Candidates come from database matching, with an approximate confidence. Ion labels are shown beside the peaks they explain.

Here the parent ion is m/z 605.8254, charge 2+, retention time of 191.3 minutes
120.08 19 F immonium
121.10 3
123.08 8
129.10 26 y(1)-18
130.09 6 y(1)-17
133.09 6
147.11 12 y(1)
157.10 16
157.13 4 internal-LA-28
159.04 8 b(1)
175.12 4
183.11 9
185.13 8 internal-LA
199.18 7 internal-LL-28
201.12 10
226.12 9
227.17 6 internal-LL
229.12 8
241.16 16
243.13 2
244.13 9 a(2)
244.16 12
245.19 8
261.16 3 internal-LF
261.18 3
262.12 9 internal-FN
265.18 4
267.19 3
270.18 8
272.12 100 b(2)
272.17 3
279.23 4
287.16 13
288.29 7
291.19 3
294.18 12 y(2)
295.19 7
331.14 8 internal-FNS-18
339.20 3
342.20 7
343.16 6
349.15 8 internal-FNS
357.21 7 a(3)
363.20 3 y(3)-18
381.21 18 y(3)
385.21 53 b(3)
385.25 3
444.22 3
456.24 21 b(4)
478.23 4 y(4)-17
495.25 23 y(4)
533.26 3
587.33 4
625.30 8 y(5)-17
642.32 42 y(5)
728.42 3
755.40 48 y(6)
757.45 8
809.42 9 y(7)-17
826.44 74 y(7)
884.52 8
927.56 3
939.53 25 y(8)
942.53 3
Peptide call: [Carbamyl]-DLLALFNSFK
Posterior probability: 0.99
PTMs: carbamylation on the N-terminus | Monoisotopic mass: 1209.6394 Da | Share of listed intensity explained: 73% | Cleavages seen: 9 of 9 | Protein: ESF1 homolog (ESF1, Q9H501) | Taxon: Homo sapiens

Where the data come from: Sampled organism(s): Homo sapiens. Sample details: run type: fraction series; strain: HEK293; material: cells; dose: 1 mg peptide; fraction: 01. Cleaved with trypsin. For these spectra the fragmentation method was HCD.